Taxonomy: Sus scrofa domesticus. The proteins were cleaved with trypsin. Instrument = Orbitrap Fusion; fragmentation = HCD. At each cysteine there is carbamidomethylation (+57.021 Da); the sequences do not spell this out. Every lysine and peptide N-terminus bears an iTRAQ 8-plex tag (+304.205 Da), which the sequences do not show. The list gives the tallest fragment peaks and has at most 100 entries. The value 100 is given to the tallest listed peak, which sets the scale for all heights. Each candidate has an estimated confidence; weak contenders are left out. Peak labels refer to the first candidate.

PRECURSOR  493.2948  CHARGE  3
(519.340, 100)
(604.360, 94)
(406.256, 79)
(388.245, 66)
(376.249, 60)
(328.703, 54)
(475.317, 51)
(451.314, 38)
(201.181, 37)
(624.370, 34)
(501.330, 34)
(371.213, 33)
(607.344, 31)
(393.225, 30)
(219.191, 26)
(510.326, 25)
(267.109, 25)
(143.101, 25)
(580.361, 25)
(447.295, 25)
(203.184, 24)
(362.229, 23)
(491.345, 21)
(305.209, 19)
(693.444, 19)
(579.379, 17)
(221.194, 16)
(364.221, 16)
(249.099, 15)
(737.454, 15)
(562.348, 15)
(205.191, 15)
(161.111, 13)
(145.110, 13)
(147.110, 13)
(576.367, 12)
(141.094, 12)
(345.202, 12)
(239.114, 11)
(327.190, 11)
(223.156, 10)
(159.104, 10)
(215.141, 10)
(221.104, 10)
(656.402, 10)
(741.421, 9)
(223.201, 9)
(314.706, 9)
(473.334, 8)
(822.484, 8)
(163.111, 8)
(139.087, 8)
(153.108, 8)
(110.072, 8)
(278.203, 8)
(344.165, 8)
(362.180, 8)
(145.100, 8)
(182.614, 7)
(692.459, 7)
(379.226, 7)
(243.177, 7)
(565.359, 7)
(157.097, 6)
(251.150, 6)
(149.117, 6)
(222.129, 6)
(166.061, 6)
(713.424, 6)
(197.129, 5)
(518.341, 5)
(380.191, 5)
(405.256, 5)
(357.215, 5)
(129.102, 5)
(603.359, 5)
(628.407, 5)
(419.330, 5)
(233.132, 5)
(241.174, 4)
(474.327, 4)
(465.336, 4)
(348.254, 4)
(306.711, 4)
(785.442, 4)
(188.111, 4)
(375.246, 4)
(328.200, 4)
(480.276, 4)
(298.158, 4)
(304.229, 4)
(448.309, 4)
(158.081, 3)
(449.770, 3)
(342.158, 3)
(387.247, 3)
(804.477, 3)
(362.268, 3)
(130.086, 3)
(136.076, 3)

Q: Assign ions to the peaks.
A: {"451.31": "y1 +K", "580.36": "y2 +E", "693.44": "y3 +L", "822.48": "y4 +E", "480.28": "y5++ +H", "406.26": "b1 +T", "519.34": "b2 +I", "656.40": "b3 +H", "328.70": "b3++", "785.44": "b4 +E", "393.23": "b4++", "449.77": "b5++ +L", "562.35": "y2-H2O", "804.48": "y4-H2O", "501.33": "b2-H2O", "491.35": "a2", "628.41": "a3", "362.18": "internal IHE-H2O", "380.19": "internal IHE", "110.07": "H immonium", "305.21": "cleaved tag"}

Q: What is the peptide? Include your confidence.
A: TIHELEK
Probability correct: 99%

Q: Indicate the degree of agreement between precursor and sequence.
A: Calculated m/z: 493.2993; error: -9.2 ppm.